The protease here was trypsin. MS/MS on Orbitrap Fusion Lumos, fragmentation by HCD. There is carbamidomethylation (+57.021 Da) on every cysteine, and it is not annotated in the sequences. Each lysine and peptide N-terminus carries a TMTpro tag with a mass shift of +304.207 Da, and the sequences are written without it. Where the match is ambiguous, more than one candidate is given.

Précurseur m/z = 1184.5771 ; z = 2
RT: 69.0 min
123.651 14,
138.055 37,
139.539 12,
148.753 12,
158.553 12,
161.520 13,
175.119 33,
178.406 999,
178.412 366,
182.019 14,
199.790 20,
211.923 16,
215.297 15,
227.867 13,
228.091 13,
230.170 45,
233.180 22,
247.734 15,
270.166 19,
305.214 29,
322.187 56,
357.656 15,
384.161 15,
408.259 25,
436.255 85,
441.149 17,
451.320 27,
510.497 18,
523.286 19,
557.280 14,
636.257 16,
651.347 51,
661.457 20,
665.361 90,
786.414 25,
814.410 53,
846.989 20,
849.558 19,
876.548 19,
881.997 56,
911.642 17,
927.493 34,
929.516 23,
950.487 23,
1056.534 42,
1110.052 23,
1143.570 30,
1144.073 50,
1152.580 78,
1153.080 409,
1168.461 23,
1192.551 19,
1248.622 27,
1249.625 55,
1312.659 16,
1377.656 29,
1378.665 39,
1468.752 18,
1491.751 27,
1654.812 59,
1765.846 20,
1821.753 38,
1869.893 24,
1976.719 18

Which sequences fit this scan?
MSQYLESM[Oxidation]QIGDTIEFR
Estimated probability: 0.99
Alternatives: none close

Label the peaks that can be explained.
{"665.36": "y5", "436.26": "b1", "1152.58": "prec-CH4SO²⁺", "322.19": "y2", "814.41": "b4", "651.35": "b3", "1056.53": "b6", "1378.67": "y12-CH4SO 13C", "927.49": "b5", "175.12": "y1", "1143.57": "b7", "1377.66": "y12-CH4SO", "305.21": "cleaved tag", "1248.62": "y11-CH4SO", "786.41": "a4", "408.26": "a1", "950.49": "y8", "523.29": "b2"}

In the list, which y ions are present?
y1, y2, y5 and y8.

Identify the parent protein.
NADH-cytochrome b5 reductase 3 (CYB5R3, P00387), residues 127 to 143.